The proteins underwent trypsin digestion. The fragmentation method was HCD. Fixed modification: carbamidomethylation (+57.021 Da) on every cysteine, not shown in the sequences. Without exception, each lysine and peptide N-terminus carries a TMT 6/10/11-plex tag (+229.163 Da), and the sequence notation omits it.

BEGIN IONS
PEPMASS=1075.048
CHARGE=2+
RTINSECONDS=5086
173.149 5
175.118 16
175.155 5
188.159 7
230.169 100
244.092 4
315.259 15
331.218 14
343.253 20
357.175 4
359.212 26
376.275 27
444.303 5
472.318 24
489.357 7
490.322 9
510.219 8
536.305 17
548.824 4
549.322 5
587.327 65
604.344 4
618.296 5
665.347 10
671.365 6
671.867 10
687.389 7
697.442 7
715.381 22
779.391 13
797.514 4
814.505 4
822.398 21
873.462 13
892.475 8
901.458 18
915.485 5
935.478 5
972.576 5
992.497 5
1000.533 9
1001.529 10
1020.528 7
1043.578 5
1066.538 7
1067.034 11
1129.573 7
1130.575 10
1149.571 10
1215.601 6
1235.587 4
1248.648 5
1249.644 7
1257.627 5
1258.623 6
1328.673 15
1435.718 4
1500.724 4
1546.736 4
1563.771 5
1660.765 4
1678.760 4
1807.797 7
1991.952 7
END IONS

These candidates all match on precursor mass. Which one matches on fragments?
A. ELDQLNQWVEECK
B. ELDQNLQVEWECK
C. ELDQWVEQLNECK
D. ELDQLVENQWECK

Choose C, ELDQWVEQLNECK.

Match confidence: almost certain
Ion assignments:
ion	m/z
y1	376.275
y2	536.305
y3	665.347
y4	779.391
y5	892.475
y6	1020.528
y7	1149.571
y8	1248.648
b1	359.212
b3	587.327
b4	715.381
b5	901.458
b6	1000.533
b7	1129.573
b8	1257.627
a1	331.218
a2	444.303
a4	687.389
a5	873.462
parent-17(2+)	1066.538
internal LDQ	357.175
whole tag	230.169
b6+i	1001.529
parent-17(2+)+i	1067.034
y8+i	1249.644
b8+i	1258.623